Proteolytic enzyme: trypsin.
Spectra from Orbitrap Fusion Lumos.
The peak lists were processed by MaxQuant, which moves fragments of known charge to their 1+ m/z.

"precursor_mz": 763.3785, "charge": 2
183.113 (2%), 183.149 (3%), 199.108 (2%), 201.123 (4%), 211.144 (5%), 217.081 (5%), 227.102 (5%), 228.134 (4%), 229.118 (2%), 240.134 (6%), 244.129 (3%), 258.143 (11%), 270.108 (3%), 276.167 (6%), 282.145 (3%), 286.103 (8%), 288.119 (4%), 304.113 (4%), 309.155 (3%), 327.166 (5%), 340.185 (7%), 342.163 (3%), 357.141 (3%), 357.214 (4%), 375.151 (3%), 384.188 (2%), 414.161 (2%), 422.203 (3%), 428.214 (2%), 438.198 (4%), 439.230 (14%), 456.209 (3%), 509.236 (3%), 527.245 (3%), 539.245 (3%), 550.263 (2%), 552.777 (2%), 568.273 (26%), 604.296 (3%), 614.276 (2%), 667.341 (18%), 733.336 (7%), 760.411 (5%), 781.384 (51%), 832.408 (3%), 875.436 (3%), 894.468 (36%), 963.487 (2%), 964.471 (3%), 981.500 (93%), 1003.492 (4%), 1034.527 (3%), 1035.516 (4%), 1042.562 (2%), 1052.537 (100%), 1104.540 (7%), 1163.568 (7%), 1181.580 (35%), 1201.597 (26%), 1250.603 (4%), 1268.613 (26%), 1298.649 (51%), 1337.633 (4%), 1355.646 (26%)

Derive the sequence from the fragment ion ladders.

The precursor ion at m/z 763.3785 carries charge 2+, so its neutral mass is 1524.742 Da.

y fragments, read from the C-terminus, starting with one water and one proton (19.018):
y2 276.167: +257.149 = a mass that would fit E + K, or R + T
y3 439.230: +163.063 = Y
y4 568.273: +129.043 = E
y5 667.341: +99.068 = V
y6 781.384: +114.043 = N
y7 894.468: +113.084 = L/I
y8 981.500: +87.032 = S
y9 1052.537: +71.037 = A
y10 1181.580: +129.043 = E
y11 1268.613: +87.033 = S
y12 1355.646: +87.033 = S
Taking the last y ion from MH+ leaves 170.10 = a mass that would fit A + V, or G + L/I

Reading, N- to C-terminus: <gap 170.10>SSEASLNVEY<gap 257.149> (unresolved stretches are given as masses). Read L as L or I.

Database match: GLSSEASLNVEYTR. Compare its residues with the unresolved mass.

GL accounts for the 170.10 gap (calc. 170.106).
TR accounts for the 257.149 gap (calc. 257.149).
Peptide mass: 1524.742 Da (calculated).

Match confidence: very strong, 99%
Explained peaks: 276.167: y2, 439.230: y3, 568.273: y4, 667.341: y5, 781.384: y6, 894.468: y7, 981.500: y8, 1052.537: y9, 1181.580: y10, 1268.613: y11, 1355.646: y12, 258.143: b3, 422.203: y3-NH3, 550.263: y4-H2O, 963.487: y8-H2O, 964.471: y8-NH3, 1034.527: y9-H2O, 1035.516: y9-NH3, 1163.568: y10-H2O, 1337.633: y12-H2O, 240.134: b3-H2O, 327.166: b4-H2O, 456.209: b5-H2O, 527.245: b6-H2O, 614.276: b7-H2O, 183.113: internal LS-H2O, 201.123: internal LS, 217.081: internal SE, 228.134: internal LN, 229.118: internal VE, 270.108: internal SEA-H2O, 286.103: internal SSE-H2O, 288.119: internal SEA, 304.113: internal SSE, 375.151: internal SSEA